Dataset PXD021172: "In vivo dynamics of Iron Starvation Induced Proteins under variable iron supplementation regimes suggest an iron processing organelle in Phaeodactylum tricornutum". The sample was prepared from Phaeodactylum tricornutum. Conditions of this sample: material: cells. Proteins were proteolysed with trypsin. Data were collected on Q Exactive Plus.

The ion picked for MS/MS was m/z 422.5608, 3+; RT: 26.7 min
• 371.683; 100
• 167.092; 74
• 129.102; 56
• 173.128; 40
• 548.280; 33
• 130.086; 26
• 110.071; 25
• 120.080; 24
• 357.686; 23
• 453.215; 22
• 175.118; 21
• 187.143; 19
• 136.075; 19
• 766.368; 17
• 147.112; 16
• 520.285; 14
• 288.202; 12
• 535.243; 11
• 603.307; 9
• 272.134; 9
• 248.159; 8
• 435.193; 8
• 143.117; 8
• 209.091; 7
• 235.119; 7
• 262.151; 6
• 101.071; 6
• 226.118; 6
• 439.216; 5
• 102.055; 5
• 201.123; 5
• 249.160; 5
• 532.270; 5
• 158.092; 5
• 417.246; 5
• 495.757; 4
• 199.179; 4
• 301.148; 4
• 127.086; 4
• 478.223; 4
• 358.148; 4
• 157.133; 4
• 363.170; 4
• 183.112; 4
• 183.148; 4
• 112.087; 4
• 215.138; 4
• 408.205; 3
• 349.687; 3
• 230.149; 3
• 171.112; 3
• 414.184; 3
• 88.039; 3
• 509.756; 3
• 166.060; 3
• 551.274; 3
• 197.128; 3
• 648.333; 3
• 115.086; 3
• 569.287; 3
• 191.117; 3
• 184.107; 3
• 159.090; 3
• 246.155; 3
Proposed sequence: RDYLH(cam)YITK
ID confidence: probable, 90%
Modifications: carbamidomethylation on H5
Formula: C58H88N16O16
Matched intensity: 47%
Backbone bonds with an ion: 7 of 8
From protein: Small ribosomal subunit protein uS17 N-terminal domain-containing protein (PHATRDRAFT_28562, B7G2U6)
Location: 97-105
Protein's organism: Phaeodactylum tricornutum
Order not fixed by the main ion series: R1-D2
Annotation: 88.039 (D immonium) | 110.071 (H immonium) | 112.087 (R-NH3 immonium) | 129.102 (y1-H2O) | 130.086 (y1-NH3) | 136.075 (Y immonium) | 147.112 (y1) | 230.149 (y2-H2O) | 248.159 (y2) | 272.134 (b2) | 363.170 (b5-NH3++) | 371.683 (b5++) | 435.193 (b3) | 453.215 (b6++) | 509.756 (b7++) | 520.285 (a4) | 548.280 (b4) | 551.274 (b8-H2O++)